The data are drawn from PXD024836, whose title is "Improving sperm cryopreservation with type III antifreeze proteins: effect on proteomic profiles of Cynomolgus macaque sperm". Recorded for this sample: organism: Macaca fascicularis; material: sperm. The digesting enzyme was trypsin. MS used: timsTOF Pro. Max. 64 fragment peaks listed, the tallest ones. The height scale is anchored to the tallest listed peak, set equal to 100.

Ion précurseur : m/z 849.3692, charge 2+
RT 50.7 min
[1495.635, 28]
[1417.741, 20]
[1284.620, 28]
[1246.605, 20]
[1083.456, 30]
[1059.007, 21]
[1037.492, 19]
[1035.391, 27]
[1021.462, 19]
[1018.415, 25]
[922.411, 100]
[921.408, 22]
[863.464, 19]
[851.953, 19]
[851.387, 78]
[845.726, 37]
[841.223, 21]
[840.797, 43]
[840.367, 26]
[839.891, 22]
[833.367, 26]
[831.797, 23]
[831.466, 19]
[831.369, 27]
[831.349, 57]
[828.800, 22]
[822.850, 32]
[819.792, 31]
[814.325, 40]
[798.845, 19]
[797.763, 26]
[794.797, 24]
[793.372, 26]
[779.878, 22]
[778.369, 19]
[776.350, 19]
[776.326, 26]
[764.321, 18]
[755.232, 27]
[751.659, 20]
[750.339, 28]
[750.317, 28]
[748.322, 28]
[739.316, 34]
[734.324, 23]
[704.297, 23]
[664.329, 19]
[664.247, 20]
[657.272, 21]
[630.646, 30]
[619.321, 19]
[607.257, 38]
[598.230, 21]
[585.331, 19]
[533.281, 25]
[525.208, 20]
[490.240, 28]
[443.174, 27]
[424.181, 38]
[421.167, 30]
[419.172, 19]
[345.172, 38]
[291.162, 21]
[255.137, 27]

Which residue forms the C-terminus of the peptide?
K, that is, lysine.

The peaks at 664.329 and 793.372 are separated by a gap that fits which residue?
The match is glutamate (E): gap 129.043, residue mass 129.043.

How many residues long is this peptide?
Residues: 15.

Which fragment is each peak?
291.162: y3, 419.172: b4, 664.329: y6, 739.316: y13-H2O^2, 748.322: y13^2, 776.326: b7, 776.350: y7-NH3, 793.372: y7, 798.845: y14^2, 840.367: p-H2O^2, 922.411: y8, 1495.635: y13

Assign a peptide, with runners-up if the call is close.
TTTDDELEEMLESGK
Confidence: 99%

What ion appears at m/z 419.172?
For m/z 419.172, the assignment is b4: the first 4 residues (TTTD), charge 1+.

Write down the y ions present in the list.
y3, y6, y7, y8, y13 and y14.

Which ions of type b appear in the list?
b4 and b7.

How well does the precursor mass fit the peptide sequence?
The theoretical m/z is 849.3747, which gives an error of -6.5 ppm.